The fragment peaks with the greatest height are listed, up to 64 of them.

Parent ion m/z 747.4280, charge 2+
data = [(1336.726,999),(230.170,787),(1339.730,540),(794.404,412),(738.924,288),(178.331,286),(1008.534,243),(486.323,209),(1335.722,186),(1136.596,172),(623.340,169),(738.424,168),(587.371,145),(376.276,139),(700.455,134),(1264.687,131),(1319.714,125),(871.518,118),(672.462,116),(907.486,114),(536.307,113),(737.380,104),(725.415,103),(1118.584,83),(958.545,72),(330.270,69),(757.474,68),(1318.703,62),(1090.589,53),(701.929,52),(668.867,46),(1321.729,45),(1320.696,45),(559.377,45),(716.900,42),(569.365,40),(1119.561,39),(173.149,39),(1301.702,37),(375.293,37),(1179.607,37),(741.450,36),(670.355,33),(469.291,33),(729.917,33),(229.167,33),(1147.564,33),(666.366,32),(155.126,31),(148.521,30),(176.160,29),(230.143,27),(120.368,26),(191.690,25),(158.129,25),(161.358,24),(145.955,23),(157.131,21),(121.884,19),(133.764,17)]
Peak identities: 230.170 [tag ion]; 330.270 [a1]; 376.276 [y1]; 486.323 [b2]; 536.307 [y2]; 559.377 [a3]; 569.365 [b3-18]; 587.371 [b3]; 623.340 [y3]; 672.462 [a4]; 700.455 [b4]; 737.380 [y4]; 738.424 [precursor-18^2+]; 738.924 [precursor-18^2+ isotope]; 757.474 [b5]; 794.404 [y5]; 871.518 [b6]; 907.486 [y6]; 958.545 [b7]; 1008.534 [y7]; 1090.589 [a8]; 1118.584 [b8]; 1119.561 [y8-17]; 1136.596 [y8]
Best candidate: K[TMT6plex]QTIGNSC[Carbamidomethyl]K[TMT6plex] 90% / [TMT6plex]-KQTIGNSC[Carbamidomethyl]K[TMT6plex] 5%
Positional isomers that this scan does not fully resolve.
Modified residues: a TMT 6/10/11-plex tag on K1, carbamidomethylation on C8 and a TMT 6/10/11-plex tag on K9
Calculated mass: 1492.8437 Da
Intensity explained: 54%
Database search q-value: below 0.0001
Taxon: Homo sapiens
Observed mass: 1492.841 Da
Order not fixed by the main ion series: none

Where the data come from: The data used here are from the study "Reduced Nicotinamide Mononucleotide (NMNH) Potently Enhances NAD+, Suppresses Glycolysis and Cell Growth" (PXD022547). Origin (species): Homo sapiens. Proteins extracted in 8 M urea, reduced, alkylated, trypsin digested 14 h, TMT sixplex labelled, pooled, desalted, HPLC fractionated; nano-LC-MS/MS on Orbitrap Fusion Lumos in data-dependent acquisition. Experimental condition: material: cultured cells. The digest was prepared with trypsin. Fragment spectra were generated by HCD and measured on Orbitrap Fusion Lumos.